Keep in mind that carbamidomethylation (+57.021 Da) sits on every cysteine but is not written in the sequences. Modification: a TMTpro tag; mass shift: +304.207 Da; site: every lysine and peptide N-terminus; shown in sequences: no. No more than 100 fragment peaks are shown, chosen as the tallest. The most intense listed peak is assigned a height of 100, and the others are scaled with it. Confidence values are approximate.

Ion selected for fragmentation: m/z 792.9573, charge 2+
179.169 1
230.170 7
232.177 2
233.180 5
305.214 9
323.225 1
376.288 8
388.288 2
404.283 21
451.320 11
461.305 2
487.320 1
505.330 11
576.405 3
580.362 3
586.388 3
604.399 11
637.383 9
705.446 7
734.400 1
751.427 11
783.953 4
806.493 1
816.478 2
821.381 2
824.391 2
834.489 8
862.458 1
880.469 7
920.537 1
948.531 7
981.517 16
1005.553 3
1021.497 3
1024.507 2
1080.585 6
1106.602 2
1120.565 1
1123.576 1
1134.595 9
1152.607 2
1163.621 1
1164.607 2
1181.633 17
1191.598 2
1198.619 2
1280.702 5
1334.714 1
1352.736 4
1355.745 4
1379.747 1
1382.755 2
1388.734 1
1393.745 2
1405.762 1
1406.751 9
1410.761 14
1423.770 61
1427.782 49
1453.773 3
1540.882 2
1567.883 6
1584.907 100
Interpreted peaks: 305.214 is whole tag; 376.288 is a1; 404.283 is b1; 451.320 is y1; 487.320 is b2-18; 505.330 is b2; 576.405 is a3; 580.362 is y2; 586.388 is b3-18; 604.399 is b3; 637.383 is y3; 705.446 is b4; 734.400 is y4-17; 751.427 is y4; 783.953 is p-18^2; 806.493 is a5; 816.478 is b5-18; 834.489 is b5; 862.458 is y5-18; 880.469 is y5; 920.537 is a6; 948.531 is b6; 981.517 is y6; 1005.553 is b7; 1080.585 is y7; 1106.602 is a8; 1134.595 is b8; 1163.621 is y8-18; 1164.607 is y8-17; 1181.633 is y8; 1584.907 is p
Call: VTVTENGEK (prob. 99%)
Chemical formula: C56[13C]14H119N13[15N]4O23; Calculated mass: 1583.9016 Da; Explained intensity: 59%; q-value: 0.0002; From protein: RCG32973 (Fbll1, A6HDI9); Location: 125-133; Protein's organism: Rattus norvegicus; Order not fixed by the main ion series: none

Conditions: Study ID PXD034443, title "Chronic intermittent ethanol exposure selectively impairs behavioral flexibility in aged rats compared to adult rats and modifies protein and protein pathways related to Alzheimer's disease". Material from Rattus norvegicus was analysed. The protease used was trypsin. The instrument was Q Exactive HF.